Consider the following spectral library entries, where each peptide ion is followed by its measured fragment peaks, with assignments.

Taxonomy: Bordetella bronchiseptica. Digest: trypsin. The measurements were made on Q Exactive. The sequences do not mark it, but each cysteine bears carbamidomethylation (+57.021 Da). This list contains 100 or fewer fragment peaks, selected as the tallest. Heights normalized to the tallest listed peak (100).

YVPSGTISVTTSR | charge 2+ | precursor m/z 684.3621
101.071/2
102.055/2
104.461/1
110.072/5
112.087/3 <immonium R-NH3>
115.087/3
116.071/2
119.050/4
120.081/5
129.102/5
130.087/2
136.076/100 <immonium Y>
141.102/3
143.118/2
147.113/5
155.082/2
157.097/37 <PS-CO internal>
158.093/4 <y1-NH3>
159.077/2 <GT internal>
167.082/4 <PS-H2O internal>
169.097/4
169.133/2 <VP-CO internal>
171.113/3
175.119/16 <y1>
183.149/14
185.092/35 <PS internal>
185.128/2
187.144/4
190.123/4
197.130/2 <VP internal>
199.181/21
201.123/2 <IS internal>
211.144/6
218.116/2
224.103/13 <PSG-H2O internal>
227.175/25
228.098/2 <SGT-H2O internal>
235.144/75 <a2>
242.113/13 <PSG internal>
244.093/2
245.126/2 <b2-H2O>
246.109/2 <SGT internal>
262.151/2 <y2>
263.139/11 <b2>
282.181/3
297.155/2
298.140/3
298.213/3
299.136/5
311.170/2
315.166/5
325.151/22
341.184/4 <VPSG internal>
343.162/25 <PSGT internal>
345.225/4
346.173/2 <y3-NH3>
359.194/2 <SGTI internal>
363.199/5 <y3>
378.207/2
379.196/4
384.227/2
410.241/2
412.220/2
420.224/3
428.256/6
438.236/8
447.219/3
456.248/6 <PSGTI internal>
464.247/18 <y4>
474.267/3
484.265/15
519.784/5
525.267/3
543.277/3 <PSGTIS internal>
544.292/8 <y11-H2O++>
553.296/23 <y11++>
563.315/15 <y5>
585.292/1
603.305/4
606.323/2
624.339/2
632.337/2 <y6-H2O>
650.347/69 <y6>
669.321/5
757.385/19
763.431/29 <y7>
846.459/2
864.480/14 <y8>
870.466/7
903.499/4
904.484/2 <b9>
921.501/50 <y9>
967.524/28
990.524/8 <y10-H2O>
1008.533/68 <y10>
1018.520/7
1038.561/10
1061.562/3
1087.567/5 <y11-H2O>
1105.586/72 <y11>
Posterior probability: 99%

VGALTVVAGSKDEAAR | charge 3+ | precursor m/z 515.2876
101.072/15
102.055/8 <immonium E>
104.529/12
104.535/5
110.072/27
111.414/4
112.088/8 <immonium R-NH3>
115.087/6
116.071/5
120.081/37
129.066/9
129.103/100 <a2>
129.112/6 <immonium R>
130.065/14
130.086/13
136.076/25
141.066/4
141.102/12
143.118/18
147.113/18
155.081/5
155.119/6
157.097/48 <b2>
157.134/23
158.092/6 <y1-NH3>
159.076/5
159.092/11
161.092/5
169.097/10
171.113/18
171.149/8
173.092/7
173.129/34
175.119/37 <y1>
183.113/16
183.150/8
185.129/21
185.165/7
186.088/4
186.125/4
187.071/6
187.144/6
188.434/4
197.129/17
199.144/8
201.087/4
201.124/23
207.112/6
214.083/5
214.155/14
215.139/10
224.139/6
228.134/27 <b3>
240.134/9
242.150/20 <GAL internal>
246.157/7 <y2>
255.144/5
258.109/4
260.199/4
268.166/6 <ALT-H2O internal>
270.181/5 <VVA internal>
282.181/4 <TVV-H2O internal>
286.175/5 <ALT internal>
296.197/8
300.191/6 <TVV internal>
311.171/10
313.190/4
317.192/9 <y3>
325.186/12
343.197/10 <GALT internal>
348.213/4
355.234/7
418.118/7
424.255/7 <b5-H2O>
446.235/20 <y4>
472.289/32
480.253/4
543.261/4
543.353/4
558.280/4
561.266/9 <y5>
600.389/4
657.333/4
660.310/10
672.403/9
689.353/5 <y6>
722.358/4
728.365/7
729.434/4
776.394/8 <y7>
787.423/5
816.415/4
833.412/25 <y8>
846.381/6
904.449/40 <y9>
918.460/4
986.511/4
1003.516/30 <y10>
1102.578/7 <y11>
1203.636/5 <y12>
Posterior probability: 99%

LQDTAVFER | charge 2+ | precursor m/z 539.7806
101.072/6 <immonium Q>
104.496/7
110.072/4
111.140/2
112.087/3 <immonium R-NH3>
116.071/2
118.408/2
120.081/10 <immonium F>
129.066/3
129.102/3
131.109/4
131.118/74
136.076/3
143.118/3 <AV-CO internal>
154.098/2
158.093/7 <y1-NH3>
171.112/2 <AV internal>
173.091/5 <TA internal>
175.104/2
175.119/36 <y1>
189.387/2
197.129/4
198.087/4
199.071/6 <DT-H2O internal>
208.097/16
214.155/4 <a2>
216.583/2
217.082/4 <DT internal>
219.149/2
225.123/16 <b2-NH3>
226.082/4
227.066/7
242.150/25 <b2>
244.093/15 <QD internal>
249.124/3 <FE-CO internal>
258.645/2
269.123/4
270.109/11 <DTA-H2O internal>
272.160/3 <TAV internal>
277.120/3 <FE internal>
287.135/5 <y2-NH3>
288.119/8 <DTA internal>
304.162/6 <y2>
310.101/3
327.131/3
328.113/5
353.143/3
357.177/9 <b3>
359.192/2
381.140/4
387.188/6 <DTAV internal>
398.170/2
399.153/6
404.929/2
417.991/4
434.204/15 <y3-NH3>
451.230/27 <y3>
472.390/2
474.732/3
523.289/2
550.299/21 <y4>
621.335/25 <y5>
678.355/3
722.384/43 <y6>
819.398/5 <y7-H2O>
837.410/100 <y7>
892.354/2
948.443/21 <y8-NH3>
965.466/11 <y8>
Posterior probability: 99%

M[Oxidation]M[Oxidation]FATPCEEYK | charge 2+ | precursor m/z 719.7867
101.071/41
102.056/26 <immonium E>
104.502/38
110.072/82
112.087/17
115.087/15
120.081/45 <immonium F>
129.103/92 <y1-H2O>
130.066/14
130.087/30 <y1-NH3>
136.076/100 <immonium Y>
139.086/23
147.113/56 <y1>
150.055/28
155.081/20
158.092/17
159.091/14
167.081/19
171.113/15
173.129/27
175.119/90
183.114/12
183.151/13
185.164/25
187.145/13
197.129/16
199.180/13
201.124/18
203.085/70
205.065/19
213.160/14
214.053/45
214.155/36
217.083/15
219.150/14
229.154/22
230.077/31
231.079/41 <b2-CH4SO>
247.143/26
258.090/23
295.079/64 <b2>
307.128/12
310.176/27 <y2>
314.149/14
320.092/12
337.158/15
344.193/13
360.227/19
378.148/34 <b3-CH4SO>
387.133/22 <PCE internal>
417.986/18
442.145/29 <b3>
488.179/15 <TPCE internal>
516.178/42 <PCEE internal>
655.674/14
657.885/13
673.955/13
702.440/16
772.043/13
824.112/15
825.342/68 <y6>
926.380/33 <y7>
962.419/22
998.432/18
1054.536/17
1056.526/15
1144.504/27 <y9>
1181.990/14
Posterior probability: 99%